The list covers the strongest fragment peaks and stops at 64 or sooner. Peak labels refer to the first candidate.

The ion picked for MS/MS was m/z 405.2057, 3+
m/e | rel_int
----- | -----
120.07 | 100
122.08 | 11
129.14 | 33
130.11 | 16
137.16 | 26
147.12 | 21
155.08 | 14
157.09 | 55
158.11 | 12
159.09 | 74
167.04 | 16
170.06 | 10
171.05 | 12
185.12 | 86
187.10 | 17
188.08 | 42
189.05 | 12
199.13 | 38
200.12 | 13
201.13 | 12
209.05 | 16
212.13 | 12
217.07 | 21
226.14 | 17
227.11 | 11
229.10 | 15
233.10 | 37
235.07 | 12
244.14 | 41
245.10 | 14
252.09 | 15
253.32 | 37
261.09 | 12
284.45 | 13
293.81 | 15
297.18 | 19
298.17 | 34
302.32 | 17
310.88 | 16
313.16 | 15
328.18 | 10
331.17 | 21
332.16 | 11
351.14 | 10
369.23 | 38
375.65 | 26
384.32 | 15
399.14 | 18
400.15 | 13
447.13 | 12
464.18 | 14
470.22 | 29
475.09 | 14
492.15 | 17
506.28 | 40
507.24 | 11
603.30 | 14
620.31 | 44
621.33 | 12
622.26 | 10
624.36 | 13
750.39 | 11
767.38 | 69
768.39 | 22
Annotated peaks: 185.12 -> y1, 298.17 -> y2, 369.23 -> y3, 506.28 -> y4, 620.31 -> y5, 310.88 -> y5^2, 767.38 -> y6, 384.32 -> y6^2, 261.09 -> b2, 447.13 -> b4, 233.10 -> a2, 120.07 -> imm. F, 507.24 -> y4 13C, 621.33 -> y5 13C, 768.39 -> y6 13C
Best candidate: MESVFNHAIR(+10)
Probability correct: 0.99
Modifications: a heavy SILAC label on R10
Elemental formula: C46[13C]6H82N12[15N]4O15S
Mass error: +0.3 ppm
Share of listed intensity explained: 36%
Backbone bonds with an ion: 7 of 9
From protein: Cytoplasmic FMR1-interacting protein 1 (CYFIP1, Q7L576)
Taxon: Homo sapiens
Precursor neutral mass: 1212.595 Da

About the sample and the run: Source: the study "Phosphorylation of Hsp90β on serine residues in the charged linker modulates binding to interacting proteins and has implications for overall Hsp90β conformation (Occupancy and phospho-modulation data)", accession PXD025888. Organism: Homo sapiens. Analysis was carried out on Orbitrap Fusion. Low-resolution MS/MS; allow 0.5 m/z on fragment masses.